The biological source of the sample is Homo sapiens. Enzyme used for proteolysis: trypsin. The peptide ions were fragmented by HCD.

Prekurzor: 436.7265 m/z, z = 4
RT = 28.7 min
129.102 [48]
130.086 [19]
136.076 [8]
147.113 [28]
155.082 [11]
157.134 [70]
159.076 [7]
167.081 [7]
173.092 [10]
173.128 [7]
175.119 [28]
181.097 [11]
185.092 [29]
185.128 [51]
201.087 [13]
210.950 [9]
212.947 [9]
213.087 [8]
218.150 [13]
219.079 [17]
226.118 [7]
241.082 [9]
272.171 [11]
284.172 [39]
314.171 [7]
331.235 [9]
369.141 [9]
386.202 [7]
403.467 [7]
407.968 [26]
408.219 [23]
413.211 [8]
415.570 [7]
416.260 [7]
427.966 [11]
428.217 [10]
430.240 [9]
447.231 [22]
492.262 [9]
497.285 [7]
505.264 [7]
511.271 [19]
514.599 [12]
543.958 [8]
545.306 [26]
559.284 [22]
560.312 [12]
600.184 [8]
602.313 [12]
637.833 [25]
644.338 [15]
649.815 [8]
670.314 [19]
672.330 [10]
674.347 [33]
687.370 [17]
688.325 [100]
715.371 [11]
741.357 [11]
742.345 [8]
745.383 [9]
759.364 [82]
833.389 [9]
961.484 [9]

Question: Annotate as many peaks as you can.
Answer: y1-18 (129.102), y1-17 (130.086), y1 (147.113), a2 (185.092), b2 (213.087), y2 (218.150), y3 (331.235), y15(4+) (407.968), y15(4+) 13C (408.219), y13(3+) (492.262), y14(3+) (511.271), y10(2+) (602.313), y11(2+) (637.833), b12(2+) (649.815), y12(2+) (687.370), y7 (833.389), y8 (961.484)

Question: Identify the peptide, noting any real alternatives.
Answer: DPGTVANKKEEEDLAK
Confidence: near certain